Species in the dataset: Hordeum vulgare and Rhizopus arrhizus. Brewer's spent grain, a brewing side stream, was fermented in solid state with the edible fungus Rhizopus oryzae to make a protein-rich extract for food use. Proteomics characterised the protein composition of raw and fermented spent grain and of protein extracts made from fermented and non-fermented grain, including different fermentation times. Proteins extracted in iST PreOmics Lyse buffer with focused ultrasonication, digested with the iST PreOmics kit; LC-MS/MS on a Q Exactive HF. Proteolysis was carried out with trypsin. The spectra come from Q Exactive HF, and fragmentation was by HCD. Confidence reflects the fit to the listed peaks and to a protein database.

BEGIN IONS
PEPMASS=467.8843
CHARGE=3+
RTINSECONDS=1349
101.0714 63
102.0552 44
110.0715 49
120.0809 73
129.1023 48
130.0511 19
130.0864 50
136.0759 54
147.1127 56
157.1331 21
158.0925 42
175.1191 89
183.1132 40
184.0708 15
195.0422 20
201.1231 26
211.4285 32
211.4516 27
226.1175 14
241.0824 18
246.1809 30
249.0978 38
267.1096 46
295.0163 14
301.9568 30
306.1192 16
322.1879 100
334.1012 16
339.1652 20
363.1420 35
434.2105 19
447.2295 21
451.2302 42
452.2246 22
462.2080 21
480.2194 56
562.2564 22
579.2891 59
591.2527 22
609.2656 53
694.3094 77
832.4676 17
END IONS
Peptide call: EHGGVEVDQEFR
Confidence in the match: 99%
Modified residues: none
Precursor error: -0.7 ppm
Matched intensity: 64%
Backbone bonds with an ion: 8 of 11
Order not shown by the fragments: E1-H2, G3-V5
Fragment matches: 101.0714 Q immonium, 102.0552 a1, 110.0715 H immonium, 120.0809 F immonium, 158.0925 y1-NH3, 175.1191 y1, 226.1175 y3++, 249.0978 b2-H2O, 267.1096 b2, 306.1192 b3-H2O, 322.1879 y2, 363.1420 b4-H2O, 434.2105 y3-NH3, 451.2302 y3, 452.2246 a5, 462.2080 parent-NH3+++, 480.2194 b5, 562.2564 y4-NH3, 579.2891 y4, 591.2527 b6-H2O, 609.2656 b6, 694.3094 y5